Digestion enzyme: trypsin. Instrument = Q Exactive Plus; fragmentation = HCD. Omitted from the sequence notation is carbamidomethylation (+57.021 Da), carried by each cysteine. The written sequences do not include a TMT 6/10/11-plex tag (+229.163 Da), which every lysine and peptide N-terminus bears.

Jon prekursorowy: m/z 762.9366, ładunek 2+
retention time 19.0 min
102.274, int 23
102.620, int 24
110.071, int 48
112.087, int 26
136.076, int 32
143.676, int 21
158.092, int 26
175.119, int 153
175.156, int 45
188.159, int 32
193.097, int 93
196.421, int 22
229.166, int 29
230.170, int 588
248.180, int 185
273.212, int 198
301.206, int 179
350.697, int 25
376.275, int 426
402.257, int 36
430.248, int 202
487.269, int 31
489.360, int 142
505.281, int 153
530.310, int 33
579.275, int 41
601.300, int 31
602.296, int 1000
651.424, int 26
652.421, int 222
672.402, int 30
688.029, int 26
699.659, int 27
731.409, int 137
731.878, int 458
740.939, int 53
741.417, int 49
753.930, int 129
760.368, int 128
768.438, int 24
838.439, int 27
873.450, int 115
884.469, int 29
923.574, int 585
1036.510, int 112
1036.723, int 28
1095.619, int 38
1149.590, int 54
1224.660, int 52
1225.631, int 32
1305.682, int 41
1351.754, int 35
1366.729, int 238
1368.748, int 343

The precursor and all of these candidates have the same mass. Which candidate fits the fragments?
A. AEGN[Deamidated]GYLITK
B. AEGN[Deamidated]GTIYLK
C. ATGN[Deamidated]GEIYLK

B, sequence AEGN[Deamidated]GTIYLK. b and y ions that find a matching peak: 9 for A, 14 for B and 10 for C.

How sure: 99%
Fragment matches:
mz,ion
602.296,b4
230.170,cleaved tag
923.574,y6
376.275,y1
652.421,y3
430.248,b2
273.212,a1
301.206,b1
489.360,y2
753.930,precursor-H2O 2+
760.368,b6
873.450,b7
1036.510,b8
1149.590,b9
1224.660,y9
1095.619,y8
402.257,a2
136.076,Y immonium
487.269,b3